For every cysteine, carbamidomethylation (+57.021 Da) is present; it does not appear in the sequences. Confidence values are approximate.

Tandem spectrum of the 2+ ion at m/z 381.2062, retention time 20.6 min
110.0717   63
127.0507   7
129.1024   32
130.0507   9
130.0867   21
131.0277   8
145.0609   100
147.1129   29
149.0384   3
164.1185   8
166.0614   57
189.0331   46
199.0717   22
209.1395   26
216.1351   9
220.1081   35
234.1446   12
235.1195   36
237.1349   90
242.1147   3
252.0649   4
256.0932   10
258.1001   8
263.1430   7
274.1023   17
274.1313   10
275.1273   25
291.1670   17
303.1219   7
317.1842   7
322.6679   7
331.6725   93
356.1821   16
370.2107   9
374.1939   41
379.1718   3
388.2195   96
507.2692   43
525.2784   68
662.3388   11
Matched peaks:
mz,ion
145.0609,int GS
388.2195,y4
331.6725,y6²⁺
237.1349,b2
525.2784,y5
110.0717,imm H
507.2692,y5-H2O
374.1939,b3
235.1195,int HP
129.1024,y1-H2O
147.1129,y1
209.1395,a2
275.1273,int HH
130.0867,y1-NH3
291.1670,y3
356.1821,b3-H2O
234.1446,y2
662.3388,y6
370.2107,y4-H2O
216.1351,y2-H2O
263.1430,y5²⁺
127.0507,int GS-H2O
322.6679,y6-H2O²⁺
242.1147,int PGS
379.1718,int HPGS
Sequences that fit:
#1 VHHPGSK | 99%
Formula: C33H52N12O9
Monoisotopic mass: 760.3980 Da
Error: -0.2 ppm
Matched intensity: 78%
Backbone bonds with an ion: 6 of 6
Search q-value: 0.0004
Order not fixed by the main ion series: none

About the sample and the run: Recorded for this sample: organism: Gallus gallus; fraction: high-pH fraction 7. Proteins were cut into peptides with trypsin. For these measurements the instrument was Q Exactive and fragmentation was done by HCD.